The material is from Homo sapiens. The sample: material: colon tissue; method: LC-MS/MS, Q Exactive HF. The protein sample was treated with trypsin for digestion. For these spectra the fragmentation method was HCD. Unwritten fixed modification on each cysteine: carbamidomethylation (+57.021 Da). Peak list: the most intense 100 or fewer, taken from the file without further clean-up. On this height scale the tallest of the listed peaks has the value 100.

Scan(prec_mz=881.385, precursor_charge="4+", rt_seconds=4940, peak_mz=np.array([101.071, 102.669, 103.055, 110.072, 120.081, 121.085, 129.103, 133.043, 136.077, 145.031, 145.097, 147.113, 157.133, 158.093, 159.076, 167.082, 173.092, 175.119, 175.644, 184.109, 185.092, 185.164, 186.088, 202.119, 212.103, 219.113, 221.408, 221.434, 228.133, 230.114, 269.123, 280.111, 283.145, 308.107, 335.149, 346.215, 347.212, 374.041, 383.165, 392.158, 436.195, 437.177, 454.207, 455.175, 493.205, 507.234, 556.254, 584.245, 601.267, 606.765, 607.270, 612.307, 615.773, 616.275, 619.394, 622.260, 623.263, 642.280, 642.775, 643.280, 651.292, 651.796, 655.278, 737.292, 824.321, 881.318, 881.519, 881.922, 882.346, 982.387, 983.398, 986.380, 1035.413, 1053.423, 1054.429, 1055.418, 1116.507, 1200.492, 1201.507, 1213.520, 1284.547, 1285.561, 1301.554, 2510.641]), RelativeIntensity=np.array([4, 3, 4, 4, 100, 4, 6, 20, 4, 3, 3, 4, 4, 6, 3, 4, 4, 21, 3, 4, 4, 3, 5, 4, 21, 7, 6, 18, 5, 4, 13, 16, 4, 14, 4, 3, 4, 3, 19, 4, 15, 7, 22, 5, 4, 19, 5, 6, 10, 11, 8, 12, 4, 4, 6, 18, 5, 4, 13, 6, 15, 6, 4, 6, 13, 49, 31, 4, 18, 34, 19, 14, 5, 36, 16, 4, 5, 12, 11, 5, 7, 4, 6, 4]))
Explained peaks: 120.081 is imm. F | 1053.423 is y10 | 982.387 is y9 | 454.207 is int. PNGNA | 212.103 is b2-18 | 175.119 is y1 | 133.043 is imm. C(cam) | 507.234 is y4 | 383.165 is int. PNGN | 983.398 is y9 isotope | 622.260 is y5 | 1054.429 is y10 isotope | 280.111 is int. CF-28 | 436.195 is y3 | 651.292 is b12^2 | 986.380 is b9-17 | 308.107 is int. CF | 824.321 is y7 | 269.123 is int. PNG | 642.775 is b12-17^2 | 1200.492 is y11 | 606.765 is b11-18^2 | 607.270 is b11-18^2 isotope | 1284.547 is b12-17 | 219.113 is int. AF | 651.796 is b12^2 isotope | 158.093 is y1-17 | 643.280 is b12-17^2 isotope | 737.292 is y6 | 1035.413 is y10-18 | 455.175 is int. CFF | 1213.520 is b11-17 | 623.263 is y5 isotope | 1116.507 is b10 | 186.088 is int. NA | 228.133 is int. IN | 110.072 is imm. H | 1285.561 is b12-17 isotope | 616.275 is b11^2 isotope | 230.114 is b2 | 121.085 is imm. F isotope | 615.773 is b11^2 | 642.280 is b12-18^2 | 493.205 is b9-18^2 | 335.149 is y2 | 655.278 is b6-17 | 202.119 is a2 | 101.071 is a1 | 173.092 is int. AT | 145.097 is int. AT-28 | 159.076 is int. TG
Likeliest peptide: QTFTGHESDINAICFFPNGNAFATGSDDATCR via the M+1 peak
Estimated confidence: highly likely, 85%
Calculated mass: 3520.5048 Da
Taxon: Homo sapiens
Order not shown by the fragments: Q1-T2, F3-I10, I13-A21, T24-G25